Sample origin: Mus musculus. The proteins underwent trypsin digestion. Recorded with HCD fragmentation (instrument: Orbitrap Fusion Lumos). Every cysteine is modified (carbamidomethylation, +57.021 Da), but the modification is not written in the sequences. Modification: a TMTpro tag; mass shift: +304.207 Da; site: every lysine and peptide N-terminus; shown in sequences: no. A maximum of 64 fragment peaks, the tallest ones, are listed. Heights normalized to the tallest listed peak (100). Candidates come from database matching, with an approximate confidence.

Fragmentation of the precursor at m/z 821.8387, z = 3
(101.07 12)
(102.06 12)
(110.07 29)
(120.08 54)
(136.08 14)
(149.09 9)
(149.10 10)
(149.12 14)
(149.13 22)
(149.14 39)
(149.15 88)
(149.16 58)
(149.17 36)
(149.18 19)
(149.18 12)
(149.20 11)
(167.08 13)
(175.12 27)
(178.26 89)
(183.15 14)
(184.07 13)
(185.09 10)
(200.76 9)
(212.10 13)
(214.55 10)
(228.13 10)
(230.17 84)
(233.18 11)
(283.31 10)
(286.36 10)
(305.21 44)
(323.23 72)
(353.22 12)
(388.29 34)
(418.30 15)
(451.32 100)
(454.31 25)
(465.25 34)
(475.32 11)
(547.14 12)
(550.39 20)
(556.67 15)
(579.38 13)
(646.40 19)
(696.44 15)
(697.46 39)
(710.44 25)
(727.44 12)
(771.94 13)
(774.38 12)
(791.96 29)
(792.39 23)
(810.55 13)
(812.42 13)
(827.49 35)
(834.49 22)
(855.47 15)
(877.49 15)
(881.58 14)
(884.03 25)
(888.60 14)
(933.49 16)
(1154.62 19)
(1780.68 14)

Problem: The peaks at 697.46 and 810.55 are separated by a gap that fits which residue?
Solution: The match is leucine or isoleucine (L/I): gap 113.09, residue mass 113.08.

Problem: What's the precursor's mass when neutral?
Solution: From (m/z − 1.00728) × 3 we get 2462.494 Da.

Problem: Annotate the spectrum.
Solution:
* 451.32 = y1 +K
* 550.39 = y2 +V
* 697.46 = y3 +F
* 810.55 = y4 +I
* 881.58 = y5 +A
* 475.32 = b2 +GL
* 454.31 = b3++ +K
* 646.40 = b6++ +PWT
* 710.44 = b7++ +Q
* 791.96 = b8++ +Y
* 827.49 = b9++ +A
* 884.03 = b10++ +I
* 101.07 = imm Q
* 120.08 = imm F
* 136.08 = imm Y
* 305.21 = whole tag

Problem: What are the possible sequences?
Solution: GLKPWTQYAIFVK - 98%

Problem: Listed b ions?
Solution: b2, b3, b6, b7, b8, b9 and b10.

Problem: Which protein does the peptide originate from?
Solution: Insulin receptor (Insr, P15208), residues 584 to 596.

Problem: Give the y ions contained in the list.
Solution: y1, y2, y3, y4 and y5.

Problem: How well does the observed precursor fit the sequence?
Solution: The m/z should be 821.8363 in theory, so the error is +2.9 ppm.